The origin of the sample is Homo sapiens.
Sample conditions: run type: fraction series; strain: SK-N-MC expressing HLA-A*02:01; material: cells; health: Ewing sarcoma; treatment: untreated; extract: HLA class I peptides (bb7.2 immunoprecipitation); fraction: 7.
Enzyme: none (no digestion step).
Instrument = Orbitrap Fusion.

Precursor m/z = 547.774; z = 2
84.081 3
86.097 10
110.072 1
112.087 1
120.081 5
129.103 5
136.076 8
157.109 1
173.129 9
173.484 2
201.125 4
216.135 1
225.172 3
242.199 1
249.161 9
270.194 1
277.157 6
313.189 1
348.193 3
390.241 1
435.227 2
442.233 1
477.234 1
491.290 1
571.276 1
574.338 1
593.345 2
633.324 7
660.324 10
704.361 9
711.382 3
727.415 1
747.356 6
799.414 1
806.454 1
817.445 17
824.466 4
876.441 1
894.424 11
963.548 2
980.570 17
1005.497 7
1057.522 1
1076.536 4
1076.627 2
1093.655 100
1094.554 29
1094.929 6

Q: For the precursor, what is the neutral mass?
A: Neutral mass = 2 × (m/z − 1.00728) = 1093.533 Da.

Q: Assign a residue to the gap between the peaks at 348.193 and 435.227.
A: The gap equals 87.034 and corresponds to serine (S), which has a residue mass of 87.032.

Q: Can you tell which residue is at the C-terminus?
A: Alanine, symbol A.

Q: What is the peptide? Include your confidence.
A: SLFSPSKEEA - 0.99

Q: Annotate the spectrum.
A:
84.081,imm(K-NH3)
86.097,imm(L/I)
120.081,imm(F)
173.129,a2
201.125,b2
313.189,internal PSK
348.193,b3
435.227,b4
442.233,internal PSKE
571.276,internal PSKEE
660.324,y6
747.356,y7
894.424,y8
1005.497,b9
Likely interfering peptide: RLPPEVNRI, charge 2, m/z 547.33; its peaks: b2 270.194, b5 593.345, y6 727.415, b7 806.454, y7 824.466